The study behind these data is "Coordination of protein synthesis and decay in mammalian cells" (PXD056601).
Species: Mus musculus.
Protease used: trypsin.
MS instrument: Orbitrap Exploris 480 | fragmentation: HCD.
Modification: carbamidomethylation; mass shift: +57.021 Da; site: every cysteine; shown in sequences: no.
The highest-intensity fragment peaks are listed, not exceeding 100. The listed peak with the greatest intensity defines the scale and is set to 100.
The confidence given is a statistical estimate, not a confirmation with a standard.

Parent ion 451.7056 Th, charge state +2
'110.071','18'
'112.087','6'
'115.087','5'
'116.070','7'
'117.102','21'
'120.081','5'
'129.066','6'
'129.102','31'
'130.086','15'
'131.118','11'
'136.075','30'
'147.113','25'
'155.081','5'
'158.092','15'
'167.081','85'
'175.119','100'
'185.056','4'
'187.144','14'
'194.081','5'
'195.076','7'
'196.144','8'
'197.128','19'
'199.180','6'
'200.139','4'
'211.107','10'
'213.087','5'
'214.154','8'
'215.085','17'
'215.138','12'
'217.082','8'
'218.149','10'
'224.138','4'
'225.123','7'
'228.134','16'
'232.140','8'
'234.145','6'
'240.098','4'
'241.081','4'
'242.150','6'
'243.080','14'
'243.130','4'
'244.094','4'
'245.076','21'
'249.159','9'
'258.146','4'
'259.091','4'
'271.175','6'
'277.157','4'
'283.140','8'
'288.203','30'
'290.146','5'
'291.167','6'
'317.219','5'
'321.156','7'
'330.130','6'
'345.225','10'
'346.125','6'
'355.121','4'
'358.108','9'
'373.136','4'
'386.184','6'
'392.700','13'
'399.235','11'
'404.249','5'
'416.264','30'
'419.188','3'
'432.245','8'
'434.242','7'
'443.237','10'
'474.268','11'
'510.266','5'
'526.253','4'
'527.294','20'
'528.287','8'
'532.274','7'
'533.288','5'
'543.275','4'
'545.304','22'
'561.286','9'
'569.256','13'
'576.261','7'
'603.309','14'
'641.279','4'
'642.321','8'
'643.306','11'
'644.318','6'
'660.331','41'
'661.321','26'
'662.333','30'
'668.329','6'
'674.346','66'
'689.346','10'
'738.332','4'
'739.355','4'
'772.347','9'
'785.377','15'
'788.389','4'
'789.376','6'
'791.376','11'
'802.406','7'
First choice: [-17.0265]-QMDEALGR
P(correct): 0.70
Precursor neutral mass: 901.397 Da
What each peak is: y1 at 175.119, y2 at 232.140, y3 at 345.225, y4 at 416.264, y5 at 545.304, y6 at 660.331, y7 at 791.376, b2 at 243.080, b3 at 358.108, y1-NH3 at 158.092, y4-NH3 at 399.235, y5-H2O at 527.294, y6-H2O at 642.321, y6-NH3 at 643.306, a2 at 215.085, internal-ALG at 242.150, imm R-NH3 at 112.087